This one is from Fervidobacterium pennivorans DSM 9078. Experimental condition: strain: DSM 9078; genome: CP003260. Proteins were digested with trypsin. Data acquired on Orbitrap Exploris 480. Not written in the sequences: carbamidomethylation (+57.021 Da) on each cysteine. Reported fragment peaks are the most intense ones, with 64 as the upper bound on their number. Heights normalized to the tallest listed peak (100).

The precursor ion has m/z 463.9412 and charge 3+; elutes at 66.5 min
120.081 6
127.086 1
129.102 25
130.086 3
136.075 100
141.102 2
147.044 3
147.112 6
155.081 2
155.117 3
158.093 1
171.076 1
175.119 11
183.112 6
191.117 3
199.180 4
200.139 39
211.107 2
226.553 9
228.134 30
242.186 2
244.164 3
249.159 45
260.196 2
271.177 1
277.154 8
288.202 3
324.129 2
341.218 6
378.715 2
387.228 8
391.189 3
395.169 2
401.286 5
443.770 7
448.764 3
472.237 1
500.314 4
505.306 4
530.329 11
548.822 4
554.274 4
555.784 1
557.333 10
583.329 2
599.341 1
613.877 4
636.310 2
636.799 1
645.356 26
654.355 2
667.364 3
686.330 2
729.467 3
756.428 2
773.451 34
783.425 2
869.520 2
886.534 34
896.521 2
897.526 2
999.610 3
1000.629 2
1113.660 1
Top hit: YINIIKDEILR
Chance of being right: 99%
Modified residues: none
Formula: C64H108N16O18
Intensity explained: 76%
Backbone bonds with an ion: 10 of 10
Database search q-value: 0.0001
Residues the ladder does not order: none
Marked peaks:
120.081 6 unassigned
127.086 1 unassigned
129.102 25 unassigned
130.086 3 unassigned
136.075 100 imm Y
141.102 2 unassigned
147.044 3 unassigned
147.112 6 unassigned
155.081 2 unassigned
155.117 3 unassigned
158.093 1 y1-17
171.076 1 unassigned
175.119 11 y1
183.112 6 unassigned
191.117 3 unassigned
199.180 4 unassigned
200.139 39 int IN-28
211.107 2 unassigned
226.553 9 unassigned
228.134 30 int IN
242.186 2 int IK
244.164 3 unassigned
249.159 45 a2
260.196 2 unassigned
271.177 1 y2-17
277.154 8 b2
288.202 3 y2
324.129 2 unassigned
341.218 6 int INI
378.715 2 y6-17^2
387.228 8 y6^2
391.189 3 unassigned
395.169 2 unassigned
401.286 5 y3
443.770 7 y7^2
448.764 3 unassigned
472.237 1 unassigned
500.314 4 y8^2
505.306 4 unassigned
530.329 11 y4
548.822 4 y9-17^2
554.274 4 unassigned
555.784 1 unassigned
557.333 10 y9^2
583.329 2 unassigned
599.341 1 b10-18^2
613.877 4 y10^2
636.310 2 unassigned
636.799 1 unassigned
645.356 26 y5
654.355 2 unassigned
667.364 3 unassigned
686.330 2 unassigned
729.467 3 unassigned
756.428 2 y6-17
773.451 34 y6
783.425 2 unassigned
869.520 2 unassigned
886.534 34 y7
896.521 2 unassigned
897.526 2 unassigned
999.610 3 y8
1000.629 2 unassigned
1113.660 1 y9